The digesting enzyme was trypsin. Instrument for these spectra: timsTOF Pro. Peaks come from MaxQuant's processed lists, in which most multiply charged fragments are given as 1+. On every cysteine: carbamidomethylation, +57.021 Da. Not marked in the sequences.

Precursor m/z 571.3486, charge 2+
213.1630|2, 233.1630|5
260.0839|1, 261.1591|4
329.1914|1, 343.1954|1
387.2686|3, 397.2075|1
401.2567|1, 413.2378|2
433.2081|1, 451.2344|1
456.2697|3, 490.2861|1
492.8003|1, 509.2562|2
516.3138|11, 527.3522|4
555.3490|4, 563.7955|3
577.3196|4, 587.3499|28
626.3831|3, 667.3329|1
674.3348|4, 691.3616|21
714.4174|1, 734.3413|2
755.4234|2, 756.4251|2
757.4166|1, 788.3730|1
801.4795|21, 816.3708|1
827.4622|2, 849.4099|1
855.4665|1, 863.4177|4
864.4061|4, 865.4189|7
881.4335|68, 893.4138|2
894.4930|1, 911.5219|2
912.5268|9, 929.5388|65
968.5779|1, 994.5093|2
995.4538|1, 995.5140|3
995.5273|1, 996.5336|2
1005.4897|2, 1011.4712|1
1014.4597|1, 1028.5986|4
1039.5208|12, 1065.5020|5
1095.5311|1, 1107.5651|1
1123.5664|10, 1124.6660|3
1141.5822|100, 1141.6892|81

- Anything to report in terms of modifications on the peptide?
  Yes, this peptide carries hydroxyisobutyrylation on K4.

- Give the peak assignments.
  213.1630 = b2, 387.2686 = y3, 413.2378 = AELV internal, 456.2697 = y7-H2O(2+), 516.3138 = y4, 527.3522 = a4, 555.3490 = b4, 587.3499 = y5, 626.3831 = b5, 755.4234 = b6, 801.4795 = y6, 911.5219 = y7-H2O, 912.5268 = y7-NH3, 929.5388 = y7, 1028.5986 = y8, 1141.6892 = parent

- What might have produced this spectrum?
  - LVQK(hib)AELVR 90%

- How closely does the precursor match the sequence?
  That is an error of -3.5 ppm, since the calculated m/z is 571.3506.